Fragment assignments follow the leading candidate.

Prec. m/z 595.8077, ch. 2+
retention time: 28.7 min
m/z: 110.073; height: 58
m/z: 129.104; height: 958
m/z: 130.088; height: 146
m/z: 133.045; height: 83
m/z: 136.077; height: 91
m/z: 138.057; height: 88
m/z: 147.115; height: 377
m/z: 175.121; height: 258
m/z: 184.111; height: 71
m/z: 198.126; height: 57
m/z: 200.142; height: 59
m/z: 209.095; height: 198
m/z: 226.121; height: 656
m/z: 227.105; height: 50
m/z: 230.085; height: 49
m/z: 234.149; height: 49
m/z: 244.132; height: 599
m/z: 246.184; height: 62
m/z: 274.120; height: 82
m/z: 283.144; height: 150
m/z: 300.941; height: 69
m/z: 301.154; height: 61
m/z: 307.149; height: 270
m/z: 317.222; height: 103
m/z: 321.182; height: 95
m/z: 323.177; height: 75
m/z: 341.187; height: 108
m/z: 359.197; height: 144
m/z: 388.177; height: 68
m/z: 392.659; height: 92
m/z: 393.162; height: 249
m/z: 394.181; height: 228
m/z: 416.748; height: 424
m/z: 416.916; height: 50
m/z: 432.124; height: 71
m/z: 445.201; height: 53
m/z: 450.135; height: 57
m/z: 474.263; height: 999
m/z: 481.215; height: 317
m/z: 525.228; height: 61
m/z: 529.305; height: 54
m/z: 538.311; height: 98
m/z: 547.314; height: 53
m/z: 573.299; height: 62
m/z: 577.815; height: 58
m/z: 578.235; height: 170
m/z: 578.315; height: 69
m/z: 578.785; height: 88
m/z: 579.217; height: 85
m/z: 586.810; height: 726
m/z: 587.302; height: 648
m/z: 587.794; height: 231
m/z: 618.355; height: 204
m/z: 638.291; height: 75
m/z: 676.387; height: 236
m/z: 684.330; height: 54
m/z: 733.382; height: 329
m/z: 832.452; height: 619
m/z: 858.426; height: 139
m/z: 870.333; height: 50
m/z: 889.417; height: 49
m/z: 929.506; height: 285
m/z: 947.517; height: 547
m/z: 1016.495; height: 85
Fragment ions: Imm-Y = 136.077; y1 = 175.121; b6^2 = 388.177; y6^2 = 416.748; y7^2 = 474.263; y5 = 676.387; y7-H2O = 929.506; y7 = 947.517; b8 = 1016.495
Top candidate: QDDRPYLQR
Estimated probability: 95%
PTMs: none
Formula: C50H79N17O17
Monoisotopic mass: 1189.5840 Da
Error: +14.2 ppm
Explained intensity: 23%
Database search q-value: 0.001
Neutral mass: 1189.601 Da
Residues the ladder does not order: Q1-D2, P5-Y6, L7-Q8

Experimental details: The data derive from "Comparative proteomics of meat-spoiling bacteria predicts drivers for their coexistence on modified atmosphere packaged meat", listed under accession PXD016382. The sample was digested using trypsin. For these measurements the instrument was Q Exactive HF-X and fragmentation was done by HCD.